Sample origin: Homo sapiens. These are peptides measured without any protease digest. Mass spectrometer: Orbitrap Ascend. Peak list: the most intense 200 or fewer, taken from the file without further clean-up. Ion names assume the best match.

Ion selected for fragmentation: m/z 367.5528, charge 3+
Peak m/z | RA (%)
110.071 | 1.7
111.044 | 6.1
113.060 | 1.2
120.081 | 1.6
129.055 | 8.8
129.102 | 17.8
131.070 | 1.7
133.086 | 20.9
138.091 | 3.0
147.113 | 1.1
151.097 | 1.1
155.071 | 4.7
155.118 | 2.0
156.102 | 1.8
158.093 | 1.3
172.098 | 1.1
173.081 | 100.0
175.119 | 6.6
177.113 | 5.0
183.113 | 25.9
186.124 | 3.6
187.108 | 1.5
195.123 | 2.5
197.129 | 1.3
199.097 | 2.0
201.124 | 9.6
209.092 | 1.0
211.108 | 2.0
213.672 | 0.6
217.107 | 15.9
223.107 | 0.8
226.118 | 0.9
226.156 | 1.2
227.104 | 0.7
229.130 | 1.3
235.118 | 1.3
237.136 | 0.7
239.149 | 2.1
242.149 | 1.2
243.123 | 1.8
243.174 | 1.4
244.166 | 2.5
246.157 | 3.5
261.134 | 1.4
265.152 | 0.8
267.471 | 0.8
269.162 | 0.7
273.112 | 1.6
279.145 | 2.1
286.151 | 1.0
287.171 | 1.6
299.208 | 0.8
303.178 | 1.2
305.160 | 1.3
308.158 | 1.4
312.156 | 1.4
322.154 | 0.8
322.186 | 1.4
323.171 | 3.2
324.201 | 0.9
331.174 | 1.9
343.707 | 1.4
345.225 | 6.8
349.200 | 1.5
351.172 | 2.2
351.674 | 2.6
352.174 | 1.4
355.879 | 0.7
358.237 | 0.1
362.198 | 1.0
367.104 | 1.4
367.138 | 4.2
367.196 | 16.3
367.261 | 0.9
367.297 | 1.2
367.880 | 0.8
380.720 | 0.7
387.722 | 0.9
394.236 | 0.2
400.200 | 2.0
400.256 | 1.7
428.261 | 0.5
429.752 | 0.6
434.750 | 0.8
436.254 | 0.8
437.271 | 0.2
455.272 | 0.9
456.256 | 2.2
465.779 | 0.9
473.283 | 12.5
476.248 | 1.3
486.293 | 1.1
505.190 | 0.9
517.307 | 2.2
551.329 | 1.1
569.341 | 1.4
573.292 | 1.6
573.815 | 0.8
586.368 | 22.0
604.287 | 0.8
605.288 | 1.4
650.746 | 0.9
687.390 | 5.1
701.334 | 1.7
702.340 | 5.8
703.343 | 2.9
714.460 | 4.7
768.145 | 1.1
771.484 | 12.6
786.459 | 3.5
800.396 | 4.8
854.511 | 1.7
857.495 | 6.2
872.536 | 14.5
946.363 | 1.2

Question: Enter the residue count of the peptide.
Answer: It contains 10 residues.

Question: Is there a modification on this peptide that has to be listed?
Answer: The answer is no.

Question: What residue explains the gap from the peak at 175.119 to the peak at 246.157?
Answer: The step is 71.038; alanine (A) has residue mass 71.037 and matches it.

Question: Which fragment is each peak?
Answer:
586.368,y5
872.536,y8
771.484,y7
473.283,y4
201.124,a2
345.225,y3
175.119,y1
714.460,y6
246.157,y2
456.256,y4-NH3
211.108,b2-H2O
400.256,TGKL internal
287.171,TGK internal
569.341,y5-NH3
312.156,b3-H2O
229.130,y2-NH3
158.093,y1-NH3
455.272,y4-H2O
299.208,GKL internal
269.162,TGK-H2O internal
428.261,y8-NH3^2

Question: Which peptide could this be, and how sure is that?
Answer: EVTGKLQVAR
Estimated confidence: 0.99

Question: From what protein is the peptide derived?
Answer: Pre-mRNA-processing factor 6 (PRPF6, O94906), residues 320 to 329.

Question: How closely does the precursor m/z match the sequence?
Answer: Since the calculated m/z is 367.5523, the error works out to +1.5 ppm.